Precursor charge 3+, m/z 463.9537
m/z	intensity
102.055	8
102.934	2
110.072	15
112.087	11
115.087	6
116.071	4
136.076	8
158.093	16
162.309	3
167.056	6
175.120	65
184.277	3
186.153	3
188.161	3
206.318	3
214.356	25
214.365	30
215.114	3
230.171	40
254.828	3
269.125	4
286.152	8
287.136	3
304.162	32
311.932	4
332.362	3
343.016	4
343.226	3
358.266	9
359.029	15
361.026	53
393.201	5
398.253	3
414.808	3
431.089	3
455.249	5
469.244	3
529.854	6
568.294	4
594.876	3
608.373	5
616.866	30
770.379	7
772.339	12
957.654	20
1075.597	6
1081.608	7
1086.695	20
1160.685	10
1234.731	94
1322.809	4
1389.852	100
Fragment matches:
- 175.120: y1+
- 304.162: y2+
- 358.266: b1+
- 414.808: b3++
- 957.654: b4+
- 1086.695: b5+
- 608.373: b6++
- 158.093: y1-NH3+
- 286.152: y2-H2O+
- 287.136: y2-NH3+
- 1389.852: precursor+
- 102.055: immonium E
- 112.087: immonium R-NH3
- 230.171: cleaved tag
Sequences that fit:
1. [TMT6plex]-KK[TMT6plex]LEEER, about even, 50%
2. K[TMT6plex]K[TMT6plex]LEEER, less likely, 10%
3. K[TMT6plex]K[TMT6plex]IEEER, less likely, 10%

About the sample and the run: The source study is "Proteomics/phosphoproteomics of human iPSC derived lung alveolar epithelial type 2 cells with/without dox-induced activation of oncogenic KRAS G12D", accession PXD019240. The sample under study is from Homo sapiens. Conditions of this sample: strain: iPSC line with NKX2-1 GFP and SFTPC tdTomato reporters; material: iPSC-derived alveolar epithelial type 2 cells; genotype: doxycycline-inducible KRAS G12D in AAVS1; extract: whole proteome; tmt mix: doxycycline vs vehicle. Digestion of the proteins employed trypsin. These spectra were measured on Q Exactive HF-X. Fragments with a clear isotope pattern were recalculated as singly charged ions.